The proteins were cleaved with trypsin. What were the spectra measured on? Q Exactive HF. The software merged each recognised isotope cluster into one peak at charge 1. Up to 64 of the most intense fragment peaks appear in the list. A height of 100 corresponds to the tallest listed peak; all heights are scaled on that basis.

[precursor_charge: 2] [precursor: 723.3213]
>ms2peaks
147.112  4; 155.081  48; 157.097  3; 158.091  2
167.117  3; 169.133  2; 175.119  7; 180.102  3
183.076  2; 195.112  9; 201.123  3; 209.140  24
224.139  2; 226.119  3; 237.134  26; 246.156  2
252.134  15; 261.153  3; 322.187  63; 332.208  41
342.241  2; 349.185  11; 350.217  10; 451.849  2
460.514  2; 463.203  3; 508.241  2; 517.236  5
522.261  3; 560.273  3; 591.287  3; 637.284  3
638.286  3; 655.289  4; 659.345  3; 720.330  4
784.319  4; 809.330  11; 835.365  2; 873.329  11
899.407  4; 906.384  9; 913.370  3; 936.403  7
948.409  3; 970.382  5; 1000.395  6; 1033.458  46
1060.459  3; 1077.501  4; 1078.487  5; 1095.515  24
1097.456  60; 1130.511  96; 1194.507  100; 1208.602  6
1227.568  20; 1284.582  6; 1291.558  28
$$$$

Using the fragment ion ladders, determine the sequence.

For precursor m/z 723.3213 and charge 2+: neutral mass 1444.628 Da.

The y ladder begins at 19.018 (water plus a proton) and is read from the C-terminus:
y1 175.119: +156.101 = R
y2 322.187: +147.068 = F
y(n) 655.289: +333.102 = a gap that may be M(+15.99) + W (this step gives no order)
y(n) 913.370: +258.081 = a mass that would fit E + E
y(n) 1000.395: +87.025 = S
y(n) 1097.456: +97.061 = P
y(n) 1194.507: +97.051 = P
y(n) 1291.558: +97.051 = P
Gap from the last y ion to MH+: 154.08 = a gap that may be G + P (this step gives no order)

b series, read from the N-terminus, beginning at a proton (1.007):
b2 155.081: +154.074 = a gap that may be G + P (this step gives no order)
b3 252.134: +97.053 = P
b4 349.185: +97.051 = P

Reading, N- to C-terminus: (154.074 Da)PPPS(258.081 Da)(333.102 Da)FR (unresolved stretches are given as masses).

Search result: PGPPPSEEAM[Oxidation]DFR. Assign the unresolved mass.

154.074 Da is PG, whose residues add up to 154.074.
258.081 Da is EE, whose residues add up to 258.085.
333.102 Da is AM[Oxidation]D, whose residues add up to 333.099.
Calculated mass 1444.629 Da; observed 1444.628 Da.

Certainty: very strong
Assigned peaks:
mz,ion
155.081,b2
158.091,y1-NH3
167.117,int. PP-CO
175.119,y1
195.112,int. PP
224.139,a3
252.134,b3
322.187,y2
349.185,b4
508.241,int. PPPSE
591.287,y5-CH4SO
637.284,int. PPPSEE
655.289,y5
720.330,y6-CH4SO
913.370,y7
936.403,y8-CH4SO
1000.395,y8
1033.458,y9-CH4SO
1060.459,b11-CH4SO
1097.456,y9
1130.511,y10-CH4SO
1194.507,y10
1227.568,y11-CH4SO
1284.582,y12-CH4SO
1291.558,y11